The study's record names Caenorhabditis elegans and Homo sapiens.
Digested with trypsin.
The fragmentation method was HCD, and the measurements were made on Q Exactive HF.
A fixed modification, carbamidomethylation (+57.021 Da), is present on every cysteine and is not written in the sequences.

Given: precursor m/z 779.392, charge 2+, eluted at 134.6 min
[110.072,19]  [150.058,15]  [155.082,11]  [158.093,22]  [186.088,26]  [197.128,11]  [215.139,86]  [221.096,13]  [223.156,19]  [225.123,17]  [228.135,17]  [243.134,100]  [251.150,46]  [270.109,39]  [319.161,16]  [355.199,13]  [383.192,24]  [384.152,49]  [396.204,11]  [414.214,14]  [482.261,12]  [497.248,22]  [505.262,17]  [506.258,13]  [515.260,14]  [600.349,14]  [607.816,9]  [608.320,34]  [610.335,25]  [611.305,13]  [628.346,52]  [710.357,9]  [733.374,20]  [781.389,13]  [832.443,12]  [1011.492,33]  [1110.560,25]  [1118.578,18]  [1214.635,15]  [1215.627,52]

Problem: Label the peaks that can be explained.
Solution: 110.072 (H immonium) | 150.058 (y1+) | 221.096 (y2+) | 223.156 (a2+) | 251.150 (b2+) | 384.152 (int(PGND)) | 396.204 (b3-H2O+) | 414.214 (b3+) | 497.248 (b4-H2O+) | 515.260 (b4+) | 600.349 (a5+) | 610.335 (b5-H2O+) | 628.346 (b5+) | 1011.492 (b9+) | 1110.560 (b10+)

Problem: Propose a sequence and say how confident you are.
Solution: HLYTLPGNDVINAM
Reliability: 99%
Other contenders: none

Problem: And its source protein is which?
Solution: Small ribosomal subunit protein RACK1 (rack-1, Q21215, Caenorhabditis elegans), residues 232 to 245.